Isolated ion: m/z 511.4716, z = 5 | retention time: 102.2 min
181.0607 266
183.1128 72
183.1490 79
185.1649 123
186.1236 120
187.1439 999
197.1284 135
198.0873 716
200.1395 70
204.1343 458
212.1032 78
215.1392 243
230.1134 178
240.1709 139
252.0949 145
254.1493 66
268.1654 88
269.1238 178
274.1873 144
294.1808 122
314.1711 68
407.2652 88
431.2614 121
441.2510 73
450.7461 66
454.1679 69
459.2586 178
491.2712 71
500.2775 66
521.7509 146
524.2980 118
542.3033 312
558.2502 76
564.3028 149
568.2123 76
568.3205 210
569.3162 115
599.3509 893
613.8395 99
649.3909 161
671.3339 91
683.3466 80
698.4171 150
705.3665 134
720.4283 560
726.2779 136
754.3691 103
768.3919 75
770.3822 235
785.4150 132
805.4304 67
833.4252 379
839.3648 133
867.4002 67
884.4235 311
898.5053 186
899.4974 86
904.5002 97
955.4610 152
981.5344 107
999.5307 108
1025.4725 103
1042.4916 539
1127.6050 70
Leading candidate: (cam)-KVGGKEEITQVATISANSDHNIGK (confidence 0.55) or K(cam)VGGKEEITQVATISANSDHNIGK (confidence 0.10) or KVGGKEE(cam)ITQVATISANSDHNIGK (confidence 0.05)
Measured neutral mass: 2552.322 Da
Labelled peaks, taking the likeliest candidate: 186.1236 (b1) | 204.1343 (y2) | 268.1654 (b2-NH3) | 431.2614 (y4) | 454.1679 (int(NSDH)) | 491.2712 (b9-H2O^2+) | 500.2775 (b9^2+) | 521.7509 (y10^2+) | 564.3028 (b10^2+) | 568.3205 (y5) | 613.8395 (b11^2+) | 683.3466 (y6) | 768.3919 (b7-NH3) | 770.3822 (y7) | 785.4150 (b7) | 867.4002 (y8-NH3) | 884.4235 (y8) | 898.5053 (b8) | 955.4610 (y9) | 981.5344 (b9-H2O) | 1025.4725 (y10-NH3) | 1042.4916 (y10) | 1127.6050 (b10)

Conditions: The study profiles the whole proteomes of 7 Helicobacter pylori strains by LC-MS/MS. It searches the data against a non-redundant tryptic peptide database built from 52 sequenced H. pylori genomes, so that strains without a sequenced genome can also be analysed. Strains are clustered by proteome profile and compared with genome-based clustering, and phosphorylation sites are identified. Recorded for this sample: organism: Helicobacter pylori. Proteins were subjected to digestion with trypsin.